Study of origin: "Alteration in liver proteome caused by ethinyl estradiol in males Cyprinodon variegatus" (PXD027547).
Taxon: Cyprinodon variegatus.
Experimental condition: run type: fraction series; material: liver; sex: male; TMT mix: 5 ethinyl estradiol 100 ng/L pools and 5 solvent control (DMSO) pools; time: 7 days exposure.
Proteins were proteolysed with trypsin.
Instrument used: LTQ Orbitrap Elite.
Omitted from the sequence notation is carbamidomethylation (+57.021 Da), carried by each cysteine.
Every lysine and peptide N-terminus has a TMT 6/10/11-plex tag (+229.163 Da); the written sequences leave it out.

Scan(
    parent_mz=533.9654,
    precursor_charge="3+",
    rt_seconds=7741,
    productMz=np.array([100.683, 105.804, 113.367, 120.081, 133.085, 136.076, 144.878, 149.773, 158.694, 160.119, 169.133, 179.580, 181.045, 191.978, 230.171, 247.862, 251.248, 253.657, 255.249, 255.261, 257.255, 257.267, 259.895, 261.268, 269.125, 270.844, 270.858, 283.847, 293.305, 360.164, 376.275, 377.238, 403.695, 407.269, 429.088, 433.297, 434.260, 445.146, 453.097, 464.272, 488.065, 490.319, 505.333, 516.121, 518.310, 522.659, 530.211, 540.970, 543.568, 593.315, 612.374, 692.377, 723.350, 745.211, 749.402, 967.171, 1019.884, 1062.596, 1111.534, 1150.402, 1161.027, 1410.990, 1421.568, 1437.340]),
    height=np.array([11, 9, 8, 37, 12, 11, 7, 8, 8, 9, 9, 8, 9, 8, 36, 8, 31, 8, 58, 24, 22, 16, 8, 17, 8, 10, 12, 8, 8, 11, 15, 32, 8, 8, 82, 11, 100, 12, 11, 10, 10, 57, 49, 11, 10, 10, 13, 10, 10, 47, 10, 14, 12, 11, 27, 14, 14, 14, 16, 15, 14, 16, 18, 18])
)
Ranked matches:
1. FSEVGFDVGGK (very strong)
Elemental formula: C68[13C]8H116N14[15N]2O21 | Calculated mass: 1598.8710 Da | Matched intensity: 25% | Bonds covered: 8 of 10 | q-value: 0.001 | Protein: Desmoglein-2-like (DSG2, A0A3Q2EIL3) | Location: 1030-1040 | Taxon: Cyprinodon variegatus | Observed mass: 1598.874 Da
Assignments: 120.081 is F immonium, 230.171 is intact tag, 376.275 is y1, 377.238 is b1, 433.297 is y2, 464.272 is b2, 490.319 is y3, 593.315 is b3, 692.377 is b4, 749.402 is b5